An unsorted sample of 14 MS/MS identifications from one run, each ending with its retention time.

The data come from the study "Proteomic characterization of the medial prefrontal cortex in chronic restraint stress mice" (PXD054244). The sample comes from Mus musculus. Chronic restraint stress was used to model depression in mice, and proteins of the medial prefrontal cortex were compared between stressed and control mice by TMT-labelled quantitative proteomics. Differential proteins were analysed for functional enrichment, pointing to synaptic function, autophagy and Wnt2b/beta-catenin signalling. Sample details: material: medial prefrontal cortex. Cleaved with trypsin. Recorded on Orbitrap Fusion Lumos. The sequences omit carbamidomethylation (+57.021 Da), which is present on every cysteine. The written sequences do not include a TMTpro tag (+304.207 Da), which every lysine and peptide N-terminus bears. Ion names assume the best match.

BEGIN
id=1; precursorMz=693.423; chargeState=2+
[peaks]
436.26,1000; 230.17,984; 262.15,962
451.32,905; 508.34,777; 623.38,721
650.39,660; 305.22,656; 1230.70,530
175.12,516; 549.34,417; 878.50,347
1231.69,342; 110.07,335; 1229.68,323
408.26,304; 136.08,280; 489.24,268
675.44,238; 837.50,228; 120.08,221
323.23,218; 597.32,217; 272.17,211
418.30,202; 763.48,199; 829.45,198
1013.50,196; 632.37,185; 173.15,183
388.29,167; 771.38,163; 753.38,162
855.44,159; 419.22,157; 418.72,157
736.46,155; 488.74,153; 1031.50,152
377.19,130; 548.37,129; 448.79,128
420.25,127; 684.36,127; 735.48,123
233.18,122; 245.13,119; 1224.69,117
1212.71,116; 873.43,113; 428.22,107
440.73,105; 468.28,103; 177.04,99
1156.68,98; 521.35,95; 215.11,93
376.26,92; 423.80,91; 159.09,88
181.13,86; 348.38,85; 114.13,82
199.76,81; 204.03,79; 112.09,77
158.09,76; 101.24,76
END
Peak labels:
305.22,cleaved tag
408.26,a1
436.26,b1
451.32,y1
508.34,y2
521.35,a2
549.34,b2
623.38,y3
632.37,b3-H2O
650.39,b3
735.48,a4
736.46,y4
763.48,b4
837.50,y5
878.50,b5
ID: MITIDGK
Probability correct: 99%
Eluted at 38.9 min

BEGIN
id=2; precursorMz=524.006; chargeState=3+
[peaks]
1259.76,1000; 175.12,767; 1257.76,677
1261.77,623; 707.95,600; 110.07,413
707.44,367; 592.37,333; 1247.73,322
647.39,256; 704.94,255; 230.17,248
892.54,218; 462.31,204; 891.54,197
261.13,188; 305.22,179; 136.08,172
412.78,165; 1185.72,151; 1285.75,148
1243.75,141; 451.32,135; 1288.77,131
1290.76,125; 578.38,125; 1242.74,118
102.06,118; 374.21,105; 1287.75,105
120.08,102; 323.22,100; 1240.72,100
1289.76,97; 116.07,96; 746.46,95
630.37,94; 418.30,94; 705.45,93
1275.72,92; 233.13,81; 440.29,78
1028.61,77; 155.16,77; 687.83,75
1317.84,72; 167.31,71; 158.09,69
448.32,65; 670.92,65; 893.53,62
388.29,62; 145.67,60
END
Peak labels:
136.08,immonium Y
158.09,y1-NH3
175.12,y1
305.22,cleaved tag
374.21,int PYI
412.78,b2++
462.31,b3++
592.37,b5++
647.39,y5
746.46,y6
ID: SKVPYIVR
Probability correct: 95%
Eluted at 30.4 min

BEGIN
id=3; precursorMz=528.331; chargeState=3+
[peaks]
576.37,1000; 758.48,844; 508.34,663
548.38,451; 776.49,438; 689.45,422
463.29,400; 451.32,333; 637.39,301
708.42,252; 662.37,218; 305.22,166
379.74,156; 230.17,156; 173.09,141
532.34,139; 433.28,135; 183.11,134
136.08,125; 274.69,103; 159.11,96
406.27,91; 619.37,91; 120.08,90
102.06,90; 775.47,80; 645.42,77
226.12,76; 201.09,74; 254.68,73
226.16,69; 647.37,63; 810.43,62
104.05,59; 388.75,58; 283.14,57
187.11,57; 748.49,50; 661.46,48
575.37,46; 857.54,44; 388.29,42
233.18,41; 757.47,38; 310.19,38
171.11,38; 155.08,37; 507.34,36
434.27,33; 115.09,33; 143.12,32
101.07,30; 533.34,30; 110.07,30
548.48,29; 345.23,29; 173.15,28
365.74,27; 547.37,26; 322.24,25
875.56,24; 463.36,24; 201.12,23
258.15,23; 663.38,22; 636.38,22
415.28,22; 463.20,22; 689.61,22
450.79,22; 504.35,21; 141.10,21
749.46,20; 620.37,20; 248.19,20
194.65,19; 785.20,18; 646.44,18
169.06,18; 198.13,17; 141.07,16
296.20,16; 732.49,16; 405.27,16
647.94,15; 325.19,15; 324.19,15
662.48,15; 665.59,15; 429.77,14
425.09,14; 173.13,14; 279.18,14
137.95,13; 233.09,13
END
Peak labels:
102.06,immonium E
143.12,int GL-CO
159.11,int SV-CO
171.11,int GL
173.09,int AE-CO
183.11,int LS-H2O
187.11,int SV
201.09,int AE
201.12,int LS
226.16,y1++
254.68,y2++
258.15,int SVA
305.22,cleaved tag
310.19,y3-H2O++
406.27,b1
451.32,y1
463.29,b2
508.34,y2
548.38,a3
576.37,b3
619.37,y3-H2O
637.39,y3
661.46,a4
689.45,b4
708.42,y4
748.49,a5
758.48,b5-H2O
776.49,b5
857.54,b6-H2O
875.56,b6
ID: TGLLSVAEGK
Probability correct: 99%
Eluted at 41.3 min

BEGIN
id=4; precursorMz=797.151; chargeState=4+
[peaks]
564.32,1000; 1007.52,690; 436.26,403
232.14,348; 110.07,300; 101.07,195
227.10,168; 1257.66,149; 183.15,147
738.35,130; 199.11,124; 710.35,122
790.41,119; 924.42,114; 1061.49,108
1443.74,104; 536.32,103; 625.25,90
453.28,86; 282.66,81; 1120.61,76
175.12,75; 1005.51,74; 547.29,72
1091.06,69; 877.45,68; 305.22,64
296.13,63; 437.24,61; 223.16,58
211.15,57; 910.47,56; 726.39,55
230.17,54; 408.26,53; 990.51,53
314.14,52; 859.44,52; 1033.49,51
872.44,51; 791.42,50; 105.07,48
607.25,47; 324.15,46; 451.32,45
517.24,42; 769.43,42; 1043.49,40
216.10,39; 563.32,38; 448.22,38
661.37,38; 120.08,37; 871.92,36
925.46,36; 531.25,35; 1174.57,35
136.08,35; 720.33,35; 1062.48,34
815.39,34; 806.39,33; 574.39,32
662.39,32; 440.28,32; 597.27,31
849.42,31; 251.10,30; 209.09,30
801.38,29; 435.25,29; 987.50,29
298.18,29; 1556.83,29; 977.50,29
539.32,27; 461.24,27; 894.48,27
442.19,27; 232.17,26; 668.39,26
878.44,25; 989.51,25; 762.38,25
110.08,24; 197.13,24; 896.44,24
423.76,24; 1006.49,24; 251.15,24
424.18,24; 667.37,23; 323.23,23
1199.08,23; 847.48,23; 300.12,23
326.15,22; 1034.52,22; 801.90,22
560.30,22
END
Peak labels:
101.07,immonium Q
110.07,immonium H
136.08,immonium Y
175.12,y1
183.15,int IP-CO
199.11,int PE-CO
209.09,int PE-H2O
211.15,int IP
216.10,y4-NH3++
223.16,int HL-CO
227.10,int PE
232.14,y2
251.10,int SY
251.15,int HL
296.13,int PES-H2O
300.12,int PSD
305.22,cleaved tag
314.14,int PES
324.15,int WH
326.15,int TSH
408.26,a1
436.26,b1
442.19,int QPES
448.22,y4
461.24,int PISY
536.32,a2
547.29,y5
564.32,b2
661.37,b3
710.35,y6
790.41,b4
815.39,b12++
859.44,b5-H2O
871.92,b13++
877.45,b5
910.47,y8
977.50,a6
987.50,b6-H2O
989.51,y9-H2O
1005.51,b6
1007.52,y9
1033.49,b15++
1120.61,y10
1257.66,y11
1443.74,y12
1556.83,y13
ID: MQPESQPSDTSHLWHIPISYVTDGR
Probability correct: 99%
Eluted at 44.8 min

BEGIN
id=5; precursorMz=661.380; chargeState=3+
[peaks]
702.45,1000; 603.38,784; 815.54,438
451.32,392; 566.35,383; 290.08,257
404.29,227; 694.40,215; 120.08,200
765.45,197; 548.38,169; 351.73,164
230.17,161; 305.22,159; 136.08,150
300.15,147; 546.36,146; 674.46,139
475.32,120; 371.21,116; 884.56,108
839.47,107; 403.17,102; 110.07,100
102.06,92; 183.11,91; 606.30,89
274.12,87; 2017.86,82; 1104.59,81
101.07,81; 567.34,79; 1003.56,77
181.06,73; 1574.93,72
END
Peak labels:
101.07,immonium Q
102.06,immonium E
274.12,int LC
290.08,int CE
305.22,cleaved tag
403.17,int LCE
404.29,b1
451.32,y1
475.32,b2
546.36,b3
566.35,y2
603.38,b4
674.46,a5
694.40,y3
702.45,b5
765.45,y4
815.54,b6
1104.59,b8
ID: VAAGVLCELAQDK
Probability correct: 99%
Eluted at 51.1 min

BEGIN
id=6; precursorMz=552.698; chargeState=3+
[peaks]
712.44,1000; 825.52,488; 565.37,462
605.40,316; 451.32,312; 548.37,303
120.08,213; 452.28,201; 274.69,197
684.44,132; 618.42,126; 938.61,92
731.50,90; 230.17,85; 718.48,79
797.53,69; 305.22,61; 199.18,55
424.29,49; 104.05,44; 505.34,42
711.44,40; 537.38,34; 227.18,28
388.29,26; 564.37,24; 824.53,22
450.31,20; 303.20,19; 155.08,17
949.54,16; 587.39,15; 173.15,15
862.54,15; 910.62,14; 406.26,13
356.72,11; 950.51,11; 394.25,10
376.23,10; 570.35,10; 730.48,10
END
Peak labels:
120.08,immonium F
155.08,int GP
199.18,int IL-CO
227.18,int IL
274.69,y2++
303.20,y3++
305.22,cleaved tag
424.29,a1
451.32,y1
452.28,b1
537.38,a2
548.37,y2
565.37,b2
587.39,y3-H2O
605.40,y3
684.44,a3
712.44,b3
718.48,y4
797.53,a4
825.52,b4
910.62,a5
938.61,b5
ID: FLFILLGPK
Probability correct: 99%
Eluted at 60.4 min

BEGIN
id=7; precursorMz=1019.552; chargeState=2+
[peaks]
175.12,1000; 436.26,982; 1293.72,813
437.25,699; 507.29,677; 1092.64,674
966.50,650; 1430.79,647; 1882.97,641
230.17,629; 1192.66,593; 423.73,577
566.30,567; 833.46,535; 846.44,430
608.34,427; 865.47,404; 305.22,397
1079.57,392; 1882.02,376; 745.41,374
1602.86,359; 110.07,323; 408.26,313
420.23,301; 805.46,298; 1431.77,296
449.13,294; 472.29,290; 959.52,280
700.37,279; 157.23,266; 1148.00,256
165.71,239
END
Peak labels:
110.07,immonium H
175.12,y1
305.22,cleaved tag
408.26,a1
420.23,y3-NH3
436.26,b1
437.25,y3
507.29,b2
566.30,y4
608.34,b3
745.41,b4
846.44,b5
959.52,b6
966.50,y8
1079.57,y9
1192.66,y10
1293.72,y11
1430.79,y12
1602.86,y14
ID: MATHTLITGLEEYVR
Probability correct: 99%
Eluted at 49.2 min

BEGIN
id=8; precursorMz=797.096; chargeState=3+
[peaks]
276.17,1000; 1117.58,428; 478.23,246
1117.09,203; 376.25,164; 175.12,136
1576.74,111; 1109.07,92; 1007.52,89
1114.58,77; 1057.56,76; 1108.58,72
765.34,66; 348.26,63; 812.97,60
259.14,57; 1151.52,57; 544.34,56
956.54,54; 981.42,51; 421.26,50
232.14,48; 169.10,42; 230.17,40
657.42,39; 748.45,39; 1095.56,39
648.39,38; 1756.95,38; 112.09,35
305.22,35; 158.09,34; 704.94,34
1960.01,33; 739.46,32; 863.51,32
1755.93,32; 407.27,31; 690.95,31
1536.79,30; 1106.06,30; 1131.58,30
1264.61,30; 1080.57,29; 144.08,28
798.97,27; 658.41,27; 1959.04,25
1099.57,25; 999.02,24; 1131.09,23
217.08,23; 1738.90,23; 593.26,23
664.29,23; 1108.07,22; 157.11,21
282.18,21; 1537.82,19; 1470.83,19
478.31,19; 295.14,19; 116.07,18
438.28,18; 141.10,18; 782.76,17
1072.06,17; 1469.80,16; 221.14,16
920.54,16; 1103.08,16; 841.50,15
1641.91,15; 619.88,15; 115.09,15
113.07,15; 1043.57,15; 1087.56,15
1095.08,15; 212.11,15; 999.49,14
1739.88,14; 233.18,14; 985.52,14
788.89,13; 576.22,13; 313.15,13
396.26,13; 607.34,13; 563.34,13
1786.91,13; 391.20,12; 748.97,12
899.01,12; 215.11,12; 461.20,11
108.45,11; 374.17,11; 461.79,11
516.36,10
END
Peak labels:
112.09,immonium R-NH3
141.10,int PA-CO
157.11,y1-H2O
158.09,y1-NH3
169.10,int PA
175.12,y1
212.11,int PGG
217.08,int SE
259.14,y2-NH3
276.17,y2
282.18,int PAI
305.22,cleaved tag
313.15,int PGGT
348.26,a1
374.17,y3-NH3
376.25,b1
391.20,y3
407.27,b5++
438.28,int PAIR
461.20,y4-NH3
478.23,y4
544.34,b3
563.34,b9++
576.22,y5-NH3
593.26,y5
619.88,b10++
648.39,b11++
657.42,b4
664.29,y6
704.94,b12++
739.46,b13-H2O++
748.45,b13++
765.34,y7
788.89,y16++
812.97,b14++
863.51,b15++
899.01,b16++
956.54,b17++
981.42,y9
999.02,y20-NH3++
1007.52,y20++
1057.56,b19++
1099.57,b20-NH3++
1108.07,b20++
1151.52,y11
1264.61,y12
1576.74,y16
ID: APAIRPGGTLGLSETADSDTR
Probability correct: 99%
Eluted at 32.3 min

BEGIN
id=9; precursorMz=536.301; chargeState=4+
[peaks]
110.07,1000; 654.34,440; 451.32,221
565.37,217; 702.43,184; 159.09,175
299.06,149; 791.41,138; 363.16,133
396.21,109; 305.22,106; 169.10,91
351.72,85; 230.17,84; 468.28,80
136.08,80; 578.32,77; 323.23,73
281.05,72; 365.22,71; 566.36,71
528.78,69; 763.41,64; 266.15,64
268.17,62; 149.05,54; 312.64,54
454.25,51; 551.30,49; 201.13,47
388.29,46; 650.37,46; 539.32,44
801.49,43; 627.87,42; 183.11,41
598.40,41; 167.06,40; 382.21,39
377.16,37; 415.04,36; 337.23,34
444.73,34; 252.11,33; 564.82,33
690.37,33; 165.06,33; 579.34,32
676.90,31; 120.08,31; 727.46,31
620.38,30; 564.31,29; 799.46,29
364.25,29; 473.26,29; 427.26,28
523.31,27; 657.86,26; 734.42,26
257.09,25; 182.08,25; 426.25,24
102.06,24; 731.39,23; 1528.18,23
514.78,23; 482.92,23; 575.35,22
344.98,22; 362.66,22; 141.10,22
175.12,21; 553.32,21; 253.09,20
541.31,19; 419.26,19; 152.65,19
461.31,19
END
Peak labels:
110.07,immonium H
136.08,immonium Y
141.10,int PA-CO
159.09,immonium W
169.10,int PA
252.11,int HN
253.09,int DH
266.15,int PPA
268.17,int PAV
305.22,cleaved tag
351.72,y3++
365.22,int PPAV
396.21,b4++
444.73,b5++
451.32,y1
454.25,int PAVW
468.28,b1
528.78,b7++
539.32,b2
551.30,int PPAVW
553.32,int PAVWV
565.37,y2
578.32,b8++
579.34,y7++
627.87,y8++
650.37,int PPAVWV
654.34,b3
702.43,y3
763.41,a4
791.41,b4
801.49,y4
ID: YADHPPAVWVHNK
Probability correct: 99%
Eluted at 29.4 min

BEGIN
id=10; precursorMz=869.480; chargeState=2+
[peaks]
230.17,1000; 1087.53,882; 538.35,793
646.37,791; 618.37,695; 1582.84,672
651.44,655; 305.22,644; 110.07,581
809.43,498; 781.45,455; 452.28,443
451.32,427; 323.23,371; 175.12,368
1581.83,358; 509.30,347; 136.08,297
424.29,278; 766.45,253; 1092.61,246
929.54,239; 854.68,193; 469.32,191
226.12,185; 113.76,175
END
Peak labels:
110.07,immonium H
136.08,immonium Y
305.22,cleaved tag
424.29,a1
451.32,y1
452.28,b1
509.30,b2
538.35,y2
618.37,a3
646.37,b3
651.44,y3
766.45,y4
809.43,b4
929.54,y5
1087.53,b6
ID: FGHYYDLSK
Probability correct: 99%
Eluted at 36.4 min

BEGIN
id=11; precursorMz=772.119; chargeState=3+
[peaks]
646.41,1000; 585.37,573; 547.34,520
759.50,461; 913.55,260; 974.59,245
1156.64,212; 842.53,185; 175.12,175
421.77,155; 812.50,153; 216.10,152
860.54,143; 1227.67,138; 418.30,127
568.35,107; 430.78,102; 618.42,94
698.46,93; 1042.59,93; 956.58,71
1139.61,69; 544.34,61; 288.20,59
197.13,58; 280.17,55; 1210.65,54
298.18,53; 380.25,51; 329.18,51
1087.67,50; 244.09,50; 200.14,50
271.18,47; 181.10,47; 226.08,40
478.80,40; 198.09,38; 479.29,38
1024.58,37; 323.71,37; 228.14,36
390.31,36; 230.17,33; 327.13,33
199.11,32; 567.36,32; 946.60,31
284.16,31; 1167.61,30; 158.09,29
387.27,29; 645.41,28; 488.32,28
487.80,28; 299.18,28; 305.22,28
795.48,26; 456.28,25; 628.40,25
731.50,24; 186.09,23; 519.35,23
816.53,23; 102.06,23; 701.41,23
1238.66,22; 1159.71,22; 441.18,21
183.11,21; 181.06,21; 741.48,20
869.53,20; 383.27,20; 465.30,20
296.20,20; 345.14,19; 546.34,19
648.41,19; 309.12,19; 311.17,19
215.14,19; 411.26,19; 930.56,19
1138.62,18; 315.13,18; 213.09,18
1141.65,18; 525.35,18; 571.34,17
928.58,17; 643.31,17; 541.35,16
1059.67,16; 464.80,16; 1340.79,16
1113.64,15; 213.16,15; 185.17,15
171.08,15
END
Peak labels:
102.06,immonium E
158.09,y1-NH3
175.12,y1
181.10,int PT-H2O
185.17,int VL-CO
186.09,int AN
197.13,int LT-H2O
198.09,int TN-H2O
199.11,int PT
200.14,int NL-CO
213.16,int VL
215.14,int LT
216.10,int TN
226.08,int NE-H2O
228.14,int NL
244.09,int NE
271.18,y2-NH3
280.17,int PTV-H2O
288.20,y2
298.18,int PTV
305.22,cleaved tag
311.17,int LTN-H2O
327.13,int NET-H2O
329.18,int LTN
345.14,int NET
387.27,y3
390.31,a1
411.26,int IPTV
418.30,b1
488.32,y4
519.35,a2
547.34,b2
567.36,y5-H2O
568.35,y5-NH3
585.37,y5
618.42,a3
628.40,b3-H2O
646.41,b3
698.46,y6
731.50,a4
741.48,b4-H2O
759.50,b4
795.48,y7-NH3
812.50,y7
842.53,b5-H2O
860.54,b5
913.55,y8
946.60,a6
956.58,b6-H2O
974.59,b6
1024.58,y9-H2O
1042.59,y9
1059.67,a7
1087.67,b7
1138.62,y10-H2O
1139.61,y10-NH3
1156.64,y10
1210.65,y11-NH3
1227.67,y11
ID: LEVLTNLANETNIPTVLR
Probability correct: 99%
Eluted at 58.4 min

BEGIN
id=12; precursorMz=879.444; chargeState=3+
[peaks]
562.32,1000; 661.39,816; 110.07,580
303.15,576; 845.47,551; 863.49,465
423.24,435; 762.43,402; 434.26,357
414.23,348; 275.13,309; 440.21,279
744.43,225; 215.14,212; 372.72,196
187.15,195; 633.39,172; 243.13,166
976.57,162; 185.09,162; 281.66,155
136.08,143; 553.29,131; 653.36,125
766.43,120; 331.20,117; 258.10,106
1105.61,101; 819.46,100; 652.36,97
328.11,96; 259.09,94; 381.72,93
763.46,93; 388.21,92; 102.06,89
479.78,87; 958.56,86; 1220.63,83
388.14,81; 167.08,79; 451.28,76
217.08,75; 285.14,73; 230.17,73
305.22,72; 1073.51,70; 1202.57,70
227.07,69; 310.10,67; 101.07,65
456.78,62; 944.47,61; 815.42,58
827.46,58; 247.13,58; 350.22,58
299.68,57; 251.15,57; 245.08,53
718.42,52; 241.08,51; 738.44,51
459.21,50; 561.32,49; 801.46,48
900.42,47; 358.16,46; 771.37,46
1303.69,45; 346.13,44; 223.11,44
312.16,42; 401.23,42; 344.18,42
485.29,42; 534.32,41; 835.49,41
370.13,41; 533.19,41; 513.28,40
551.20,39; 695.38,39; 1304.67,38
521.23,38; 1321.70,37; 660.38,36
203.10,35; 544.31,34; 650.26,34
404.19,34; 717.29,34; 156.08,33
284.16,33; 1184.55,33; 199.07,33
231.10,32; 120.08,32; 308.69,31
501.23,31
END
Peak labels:
101.07,immonium Q
102.06,immonium E
110.07,immonium H
120.08,immonium F
136.08,immonium Y
185.09,int TT-H2O
187.15,int TL-CO
199.07,int DT-H2O
203.10,int TT
215.14,int TL
217.08,int DT
227.07,int ED-H2O
231.10,int EE-CO
241.08,int EE-H2O
243.13,int LE
245.08,int ED
247.13,int HH-CO
251.15,int LH
259.09,int EE
275.13,int HH
285.14,y2-H2O
303.15,y2
305.22,cleaved tag
328.11,int EDT-H2O
344.18,int TLE
346.13,int EDT
350.22,int VLH
358.16,int LED
370.13,int EEE-H2O
388.14,int EEE
388.21,int LHH
434.26,b1
440.21,y3
459.21,int TLED
513.28,int YVLH
521.23,int EEYV
534.32,a2
544.31,b2-H2O
551.20,int EEEY
553.29,y4
562.32,b2
633.39,a3
652.36,y5
661.39,b3
744.43,b4-H2O
762.43,b4
815.42,y6
835.49,a5
845.47,b5-H2O
863.49,b5
944.47,y7
958.56,b6-H2O
976.57,b6
1073.51,y8
1105.61,b7
1184.55,y9-H2O
1202.57,y9
1220.63,b8
1303.69,b9-H2O
1304.67,b9-NH3
1321.70,b9
ID: EQVTTLEDTLEEEYVLHHF
Probability correct: 99%
Eluted at 55.6 min

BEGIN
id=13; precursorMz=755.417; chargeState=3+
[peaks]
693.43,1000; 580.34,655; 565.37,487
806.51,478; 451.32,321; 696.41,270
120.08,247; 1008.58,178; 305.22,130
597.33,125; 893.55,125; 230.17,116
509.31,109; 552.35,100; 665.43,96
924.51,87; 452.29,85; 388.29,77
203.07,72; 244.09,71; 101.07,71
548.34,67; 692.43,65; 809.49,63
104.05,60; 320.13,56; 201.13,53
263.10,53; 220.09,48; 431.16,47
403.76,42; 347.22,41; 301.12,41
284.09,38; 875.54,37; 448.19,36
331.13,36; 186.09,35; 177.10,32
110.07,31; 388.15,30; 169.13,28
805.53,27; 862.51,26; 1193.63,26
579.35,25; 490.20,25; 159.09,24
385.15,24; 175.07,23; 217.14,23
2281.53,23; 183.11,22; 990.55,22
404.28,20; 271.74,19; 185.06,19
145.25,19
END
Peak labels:
101.07,immonium Q
104.05,immonium M
120.08,immonium F
175.07,int SD-CO
183.11,int LS-H2O
185.06,int SD-H2O
186.09,int QG
201.13,int LS
203.07,int SD
244.09,int DQ
263.10,int FD
301.12,int DQG
305.22,cleaved tag
320.13,int GFD
331.13,int SDQ
388.15,int SDQG
451.32,y1
452.29,b1
509.31,b2
548.34,y2-NH3
552.35,a3
565.37,y2
580.34,b3
665.43,a4
693.43,b4
696.41,y3
806.51,b5
809.49,y4
875.54,b6-H2O
893.55,b6
924.51,y5
990.55,b7-H2O
1008.58,b7
ID: FGALLSDQGFDLMNK
Probability correct: 99%
Eluted at 57.9 min

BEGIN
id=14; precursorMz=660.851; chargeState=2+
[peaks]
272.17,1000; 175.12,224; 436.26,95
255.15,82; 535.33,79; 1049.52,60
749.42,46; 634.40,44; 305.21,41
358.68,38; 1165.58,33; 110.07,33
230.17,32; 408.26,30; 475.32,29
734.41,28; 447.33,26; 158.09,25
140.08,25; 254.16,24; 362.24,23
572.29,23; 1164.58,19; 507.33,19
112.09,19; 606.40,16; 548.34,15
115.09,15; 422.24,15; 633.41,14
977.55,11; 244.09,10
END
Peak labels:
112.09,immonium R-NH3
158.09,y1-NH3
175.12,y1
244.09,int DQ
254.16,y2-H2O
255.15,y2-NH3
272.17,y2
305.21,cleaved tag
408.26,a1
436.26,b1
507.33,a2
535.33,b2
572.29,y5
606.40,a3
634.40,b3
749.42,b4
1049.52,b7
ID: MVVDQGDPR
Probability correct: 99%
Eluted at 26.1 min